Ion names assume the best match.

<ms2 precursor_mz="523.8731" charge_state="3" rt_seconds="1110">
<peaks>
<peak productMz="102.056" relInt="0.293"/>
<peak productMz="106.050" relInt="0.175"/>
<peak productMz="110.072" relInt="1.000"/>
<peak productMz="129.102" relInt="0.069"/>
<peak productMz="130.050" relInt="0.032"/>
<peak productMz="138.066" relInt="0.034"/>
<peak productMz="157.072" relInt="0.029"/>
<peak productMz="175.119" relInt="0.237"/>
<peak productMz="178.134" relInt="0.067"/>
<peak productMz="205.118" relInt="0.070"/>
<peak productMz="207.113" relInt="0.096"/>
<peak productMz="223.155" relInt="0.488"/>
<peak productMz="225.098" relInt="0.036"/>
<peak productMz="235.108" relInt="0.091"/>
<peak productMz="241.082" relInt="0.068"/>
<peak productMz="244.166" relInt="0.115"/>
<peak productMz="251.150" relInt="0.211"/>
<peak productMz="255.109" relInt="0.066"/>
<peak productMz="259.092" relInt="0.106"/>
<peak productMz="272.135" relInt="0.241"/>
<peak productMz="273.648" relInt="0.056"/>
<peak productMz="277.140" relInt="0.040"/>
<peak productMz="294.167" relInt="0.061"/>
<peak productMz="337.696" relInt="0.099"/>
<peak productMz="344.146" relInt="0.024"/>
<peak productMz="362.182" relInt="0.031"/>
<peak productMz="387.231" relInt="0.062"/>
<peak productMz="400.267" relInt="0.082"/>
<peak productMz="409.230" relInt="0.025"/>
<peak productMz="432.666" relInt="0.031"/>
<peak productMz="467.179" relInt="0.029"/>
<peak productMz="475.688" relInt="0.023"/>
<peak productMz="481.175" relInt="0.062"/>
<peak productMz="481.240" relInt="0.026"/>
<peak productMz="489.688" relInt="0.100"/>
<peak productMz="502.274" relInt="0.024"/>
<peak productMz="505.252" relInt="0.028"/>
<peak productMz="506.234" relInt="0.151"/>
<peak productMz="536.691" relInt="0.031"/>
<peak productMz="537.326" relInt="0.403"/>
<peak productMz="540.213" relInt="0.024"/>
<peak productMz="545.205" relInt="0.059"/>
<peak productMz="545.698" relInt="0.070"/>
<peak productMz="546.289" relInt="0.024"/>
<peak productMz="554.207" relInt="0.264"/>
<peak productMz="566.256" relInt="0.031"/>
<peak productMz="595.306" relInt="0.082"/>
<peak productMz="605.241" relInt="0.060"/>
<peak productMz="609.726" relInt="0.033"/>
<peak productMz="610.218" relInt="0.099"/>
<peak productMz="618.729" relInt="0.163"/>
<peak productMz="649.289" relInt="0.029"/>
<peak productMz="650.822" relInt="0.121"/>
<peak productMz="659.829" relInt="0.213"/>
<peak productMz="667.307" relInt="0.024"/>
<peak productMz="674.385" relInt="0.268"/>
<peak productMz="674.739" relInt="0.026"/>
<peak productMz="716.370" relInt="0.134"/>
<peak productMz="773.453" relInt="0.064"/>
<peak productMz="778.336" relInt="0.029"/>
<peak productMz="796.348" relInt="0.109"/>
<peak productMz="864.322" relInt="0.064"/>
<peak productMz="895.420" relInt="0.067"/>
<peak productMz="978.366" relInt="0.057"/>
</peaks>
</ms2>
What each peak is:
106.050	y1+
205.118	y2+
225.098	b2+
605.241	b5+
864.322	b8+
432.666	b8++
978.366	b9+
489.688	b9++
554.207	b10++
618.729	b11++
344.146	b3-H2O+
481.175	b9-NH3++
545.205	b10-H2O++
545.698	b10-NH3++
609.726	b11-H2O++
610.218	b11-NH3++
674.739	b12-NH3++
102.056	immonium E
110.072	immonium H
Rank 1: SHHQDGSDNEEEVS
Reliability: very strong
Modified residues: none
Elemental formula: C60H88N20O30
Intensity explained: 38%
Cleavages seen: 8 of 13
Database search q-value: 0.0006
Source protein: Proenkephalin-A (PENK, P01210)
Protein's organism: Homo sapiens
Neutral mass: 1568.597 Da
Order taken from the database: S1-H2, H3-D5, G6-D8

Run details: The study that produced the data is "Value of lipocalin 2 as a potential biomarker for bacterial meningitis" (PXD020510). The sample material stems from Homo sapiens. Conditions of this sample: material: cerebrospinal fluid. For digestion, trypsin was used. Tandem mass spectra were obtained on Q Exactive HF.